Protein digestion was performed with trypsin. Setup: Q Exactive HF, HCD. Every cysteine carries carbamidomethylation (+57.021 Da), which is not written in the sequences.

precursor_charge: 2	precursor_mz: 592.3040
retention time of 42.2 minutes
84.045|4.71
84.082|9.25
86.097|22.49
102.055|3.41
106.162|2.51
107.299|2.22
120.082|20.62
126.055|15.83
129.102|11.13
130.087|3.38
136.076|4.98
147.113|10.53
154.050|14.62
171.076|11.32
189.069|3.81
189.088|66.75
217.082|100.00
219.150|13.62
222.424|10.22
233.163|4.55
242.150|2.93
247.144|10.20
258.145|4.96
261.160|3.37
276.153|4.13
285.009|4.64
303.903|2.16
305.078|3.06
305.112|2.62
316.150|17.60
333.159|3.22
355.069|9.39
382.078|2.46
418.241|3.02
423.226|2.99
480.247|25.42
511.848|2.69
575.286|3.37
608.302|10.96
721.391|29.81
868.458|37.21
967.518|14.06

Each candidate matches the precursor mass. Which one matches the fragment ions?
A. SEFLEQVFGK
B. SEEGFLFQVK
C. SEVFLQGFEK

C, namely SEVFLQGFEK.

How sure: 0.99
Fragment assignments: 84.05 Imm-E-18 | 84.08 Imm-K-17 | 86.10 Imm-L/I | 102.06 Imm-E | 120.08 Imm-F | 129.10 y1-18 | 130.09 y1-17 | 147.11 y1 | 189.09 a2 | 217.08 b2 | 219.15 internal-VF-28 | 242.15 internal-LQ | 247.14 internal-VF | 258.15 y2-18 | 261.16 internal-FL | 276.15 y2 | 316.15 b3 | 423.23 y3 | 480.25 y4 | 608.30 y5 | 721.39 y6 | 868.46 y7 | 967.52 y8